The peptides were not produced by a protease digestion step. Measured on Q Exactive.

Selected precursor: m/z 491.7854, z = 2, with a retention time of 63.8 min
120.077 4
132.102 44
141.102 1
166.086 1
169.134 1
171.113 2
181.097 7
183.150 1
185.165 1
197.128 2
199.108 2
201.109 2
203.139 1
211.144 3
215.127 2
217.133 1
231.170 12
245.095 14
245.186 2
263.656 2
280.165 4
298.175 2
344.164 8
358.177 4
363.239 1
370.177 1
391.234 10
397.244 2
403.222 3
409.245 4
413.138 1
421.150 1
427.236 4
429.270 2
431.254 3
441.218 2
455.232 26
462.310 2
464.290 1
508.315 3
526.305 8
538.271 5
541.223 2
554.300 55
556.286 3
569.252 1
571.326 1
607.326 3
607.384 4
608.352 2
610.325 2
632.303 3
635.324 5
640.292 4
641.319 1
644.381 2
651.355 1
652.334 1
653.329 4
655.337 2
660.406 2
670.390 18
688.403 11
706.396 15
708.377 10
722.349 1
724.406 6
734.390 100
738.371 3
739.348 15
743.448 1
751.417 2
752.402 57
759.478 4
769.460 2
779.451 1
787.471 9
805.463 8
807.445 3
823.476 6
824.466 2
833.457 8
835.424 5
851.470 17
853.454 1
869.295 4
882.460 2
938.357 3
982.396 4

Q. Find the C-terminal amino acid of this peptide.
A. The residue is leucine or isoleucine (L/I).

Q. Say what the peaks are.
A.
132.102 → y1 +L
231.170 → y2 +V
429.270 → y4 +PT
197.128 → b2 +VP
344.164 → b3 +M(ox)
441.218 → b4 +P
554.300 → b5 +L
651.355 → b6 +P
752.402 → b7 +T
851.470 → b8 +V
280.165 → b3-CH4SO
688.403 → b7-CH4SO
734.390 → b7-H2O
787.471 → b8-CH4SO
833.457 → b8-H2O
169.134 → a2
526.305 → a5
724.406 → a7
823.476 → a8
171.113 → internal PT-CO
181.097 → internal PT-H2O
183.150 → internal PL-CO
199.108 → internal PT
211.144 → internal PL
245.095 → internal PM(ox)
298.175 → internal PTV
358.177 → internal M(ox)PL
409.245 → internal PLPT
455.232 → internal PM(ox)PL
508.315 → internal PLPTV
653.329 → internal PM(ox)PLPT

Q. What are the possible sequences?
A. VPM(ox)PLPTVL (confidence 98%)

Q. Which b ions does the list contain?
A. b2, b3, b4, b5, b6, b7 and b8.

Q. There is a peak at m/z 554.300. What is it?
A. The peak at m/z 554.300 belongs to b5, i.e. the first 5 residues (VPMPL), charge 1+.

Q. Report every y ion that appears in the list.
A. y1, y2 and y4.

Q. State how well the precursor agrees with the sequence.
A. -0.7 ppm, based on a calculated m/z of 491.7857.